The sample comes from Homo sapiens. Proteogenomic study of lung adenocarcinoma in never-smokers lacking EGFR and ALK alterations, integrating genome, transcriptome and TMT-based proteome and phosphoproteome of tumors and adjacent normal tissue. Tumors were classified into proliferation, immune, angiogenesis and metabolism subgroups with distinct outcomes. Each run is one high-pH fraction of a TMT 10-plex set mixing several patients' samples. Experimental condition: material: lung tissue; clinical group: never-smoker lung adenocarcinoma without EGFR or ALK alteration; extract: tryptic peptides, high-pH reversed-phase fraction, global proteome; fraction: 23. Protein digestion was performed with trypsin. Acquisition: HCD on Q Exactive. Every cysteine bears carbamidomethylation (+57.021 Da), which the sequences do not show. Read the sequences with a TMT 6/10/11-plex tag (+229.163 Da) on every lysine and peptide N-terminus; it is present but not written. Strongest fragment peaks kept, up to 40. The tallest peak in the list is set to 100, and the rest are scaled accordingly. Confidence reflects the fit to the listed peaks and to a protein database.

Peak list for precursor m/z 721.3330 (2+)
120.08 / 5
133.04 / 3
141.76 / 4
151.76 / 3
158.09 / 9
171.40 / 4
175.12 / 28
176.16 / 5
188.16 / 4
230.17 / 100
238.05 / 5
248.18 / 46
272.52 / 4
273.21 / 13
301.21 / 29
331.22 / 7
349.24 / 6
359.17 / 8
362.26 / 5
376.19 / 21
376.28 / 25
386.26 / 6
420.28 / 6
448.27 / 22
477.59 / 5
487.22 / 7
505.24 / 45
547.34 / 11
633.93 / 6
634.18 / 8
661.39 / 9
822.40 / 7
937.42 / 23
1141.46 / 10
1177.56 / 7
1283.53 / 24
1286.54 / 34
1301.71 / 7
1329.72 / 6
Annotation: 175.12 y1, 376.19 y3, 505.24 y4, 1141.46 y9, 301.21 b1, 448.27 b2, 547.34 b3, 822.40 b5, 937.42 b6, 158.09 y1-NH3, 359.17 y3-NH3, 487.22 y4-H2O, 273.21 a1, 420.28 a2, 120.08 imm F, 133.04 imm C(cam), 230.17 cleaved tag
Best candidate: AFVN(deam)CDENSR
Est. probability: 90%
Mods: deamidation on N4
Formula: C56[13C]4H93N16[15N]O22S
Calculated mass: 1440.6506 Da
Mass error: +0.6 ppm
Precursor neutral mass: 1440.651 Da